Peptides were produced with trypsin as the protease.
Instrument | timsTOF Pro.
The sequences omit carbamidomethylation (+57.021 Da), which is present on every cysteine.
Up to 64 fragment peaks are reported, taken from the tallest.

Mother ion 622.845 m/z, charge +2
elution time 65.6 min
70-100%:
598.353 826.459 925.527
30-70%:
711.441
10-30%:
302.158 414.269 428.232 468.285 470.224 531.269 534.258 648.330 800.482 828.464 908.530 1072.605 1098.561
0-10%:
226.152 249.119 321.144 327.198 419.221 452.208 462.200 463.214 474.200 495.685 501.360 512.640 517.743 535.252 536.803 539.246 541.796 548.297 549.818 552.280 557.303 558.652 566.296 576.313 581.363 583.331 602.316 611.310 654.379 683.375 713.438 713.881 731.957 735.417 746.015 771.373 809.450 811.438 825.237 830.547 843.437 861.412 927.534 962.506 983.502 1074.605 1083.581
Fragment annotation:
- 414.269: y4
- 598.353: y6
- 711.441: y7
- 826.459: y8
- 925.527: y9
- 1072.605: y10
- 536.803: y10^2
- 419.221: b4
- 534.258: b5
- 1098.561: b11
- 226.152: y2-H2O
- 809.450: y8-NH3
- 983.502: b10-H2O
- 463.214: internal TFVD
ID: ATFVDLPSGLPK
Confidence in the match: 99%
Modifications: none
Monoisotopic mass: 1243.6812 Da
Share of listed intensity explained: 51%
Bonds covered: 7 of 11
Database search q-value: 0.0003
Residues whose order the peaks leave open: A1-T2, P7-S8, G9-P11